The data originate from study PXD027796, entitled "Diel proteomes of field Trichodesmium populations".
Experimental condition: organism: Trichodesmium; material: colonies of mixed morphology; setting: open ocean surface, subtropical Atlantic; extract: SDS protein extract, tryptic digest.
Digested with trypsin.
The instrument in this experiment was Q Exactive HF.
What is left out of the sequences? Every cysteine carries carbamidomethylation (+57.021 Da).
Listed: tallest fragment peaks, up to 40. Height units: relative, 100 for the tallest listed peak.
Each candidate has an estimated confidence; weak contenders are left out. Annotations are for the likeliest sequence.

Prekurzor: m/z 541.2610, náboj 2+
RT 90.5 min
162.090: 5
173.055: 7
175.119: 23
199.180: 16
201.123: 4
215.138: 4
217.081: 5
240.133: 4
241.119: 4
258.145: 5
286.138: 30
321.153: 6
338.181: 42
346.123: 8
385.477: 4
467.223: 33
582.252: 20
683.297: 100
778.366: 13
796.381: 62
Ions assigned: 173.055 is b2; 175.119 is y1; 215.138 is internal LT; 217.081 is internal TD; 258.145 is a3; 286.138 is b3; 321.153 is y2-NH3; 338.181 is y2; 346.123 is internal TDE; 467.223 is y3; 582.252 is y4; 683.297 is y5; 778.366 is y6-H2O; 796.381 is y6
What it could be:
  GDILTDEYR: 0.99
Mods: none
Mass error: -1.2 ppm
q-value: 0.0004
Residues the ladder does not order: G1-D2